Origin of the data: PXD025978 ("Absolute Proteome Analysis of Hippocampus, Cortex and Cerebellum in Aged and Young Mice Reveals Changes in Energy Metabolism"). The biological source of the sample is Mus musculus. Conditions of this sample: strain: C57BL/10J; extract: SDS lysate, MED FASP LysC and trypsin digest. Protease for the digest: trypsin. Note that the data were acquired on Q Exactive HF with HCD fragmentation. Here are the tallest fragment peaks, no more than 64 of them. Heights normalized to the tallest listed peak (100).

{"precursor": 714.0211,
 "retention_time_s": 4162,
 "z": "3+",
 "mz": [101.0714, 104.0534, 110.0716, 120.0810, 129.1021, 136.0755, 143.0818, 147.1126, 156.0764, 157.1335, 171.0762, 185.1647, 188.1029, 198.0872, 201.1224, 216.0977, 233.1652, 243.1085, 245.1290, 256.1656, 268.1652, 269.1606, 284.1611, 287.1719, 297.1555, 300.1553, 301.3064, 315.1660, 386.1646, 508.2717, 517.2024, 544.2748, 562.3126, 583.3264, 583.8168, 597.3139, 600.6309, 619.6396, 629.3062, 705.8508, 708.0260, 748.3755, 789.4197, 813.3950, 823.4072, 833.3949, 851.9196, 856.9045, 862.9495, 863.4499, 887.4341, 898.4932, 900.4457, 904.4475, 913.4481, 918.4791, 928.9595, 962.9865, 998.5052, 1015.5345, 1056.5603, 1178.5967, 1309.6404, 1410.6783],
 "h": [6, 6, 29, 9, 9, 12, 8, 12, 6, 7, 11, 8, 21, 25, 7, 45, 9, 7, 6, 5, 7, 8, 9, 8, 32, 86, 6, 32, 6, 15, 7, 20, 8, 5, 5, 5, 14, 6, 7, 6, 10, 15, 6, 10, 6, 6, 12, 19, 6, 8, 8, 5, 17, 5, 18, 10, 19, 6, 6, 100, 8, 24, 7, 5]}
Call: NTVLSGGTTMYPGIADRMQK
Reliability: 50%
Other possibilities: NTVLSGGTTMYPGLADRMQK (confidence 50%)
I/L variants: identical fragment masses.
What each peak is for the first candidate: y1 (147.1126); y4 (562.3126); y6 (748.3755); y8 (918.4791); y9 (1015.5345); y9++ (508.2717); y10 (1178.5967); y11 (1309.6404); y12 (1410.6783); y12++ (705.8508); y15++ (813.3950); y16++ (856.9045); y17++ (913.4481); y18++ (962.9865); b2 (216.0977); b3 (315.1660); y1-H2O (129.1021); y9-NH3 (998.5052); y17-H2O++ (904.4475); b2-H2O (198.0872); b3-H2O (297.1555); a2 (188.1029); a3 (287.1719); precursor-H2O+++ (708.0260); internal TV (201.1224); internal PGI (268.1652); internal IAD (300.1553); Q immonium (101.0714); M immonium (104.0534); Y immonium (136.0755)